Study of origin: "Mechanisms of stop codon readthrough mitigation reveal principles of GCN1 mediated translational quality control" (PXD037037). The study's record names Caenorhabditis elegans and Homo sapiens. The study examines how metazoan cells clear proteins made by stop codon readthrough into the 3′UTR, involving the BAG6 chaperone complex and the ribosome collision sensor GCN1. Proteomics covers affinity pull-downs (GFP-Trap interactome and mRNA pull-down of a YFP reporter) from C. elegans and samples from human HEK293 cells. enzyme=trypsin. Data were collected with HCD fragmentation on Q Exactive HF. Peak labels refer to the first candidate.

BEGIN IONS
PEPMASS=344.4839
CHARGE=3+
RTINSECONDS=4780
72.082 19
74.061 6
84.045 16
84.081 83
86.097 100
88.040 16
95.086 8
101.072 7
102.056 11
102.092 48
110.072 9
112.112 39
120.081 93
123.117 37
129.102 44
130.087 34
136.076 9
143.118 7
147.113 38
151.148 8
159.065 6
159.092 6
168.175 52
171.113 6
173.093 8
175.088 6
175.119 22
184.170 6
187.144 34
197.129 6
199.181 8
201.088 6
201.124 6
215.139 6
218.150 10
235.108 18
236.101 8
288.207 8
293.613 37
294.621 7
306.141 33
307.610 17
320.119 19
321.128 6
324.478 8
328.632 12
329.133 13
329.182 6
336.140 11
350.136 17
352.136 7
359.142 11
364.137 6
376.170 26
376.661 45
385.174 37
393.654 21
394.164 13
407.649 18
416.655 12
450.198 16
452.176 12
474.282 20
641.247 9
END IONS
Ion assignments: 86.097 [Imm-L/I], 120.081 [Imm-F], 84.081 [Imm-K-NH3], 376.661 [y7-NH3++], 129.102 [y1-H2O], 147.113 [y1], 385.174 [y7++], 130.087 [y1-NH3], 306.141 [y8+++], 376.170 [y7-H2O++], 320.119 [y6-NH3++], 235.108 [a2], 84.045 [Imm-E-H2O], 88.040 [a1], 450.198 [y8-NH3++], 328.632 [y6++], 102.056 [Imm-E], 218.150 [y2], 201.124 [y2-NH3], 329.182 [y3-H2O], 74.061 [y1++]
Best candidate: DFLAEAEAK with a calcium ion in place of two protons (+37.947 Da); the site is not settled
Reliability: 0.90
Protein match: Large ribosomal subunit protein uL3 (rpl-3, P50880)
Location: 392-400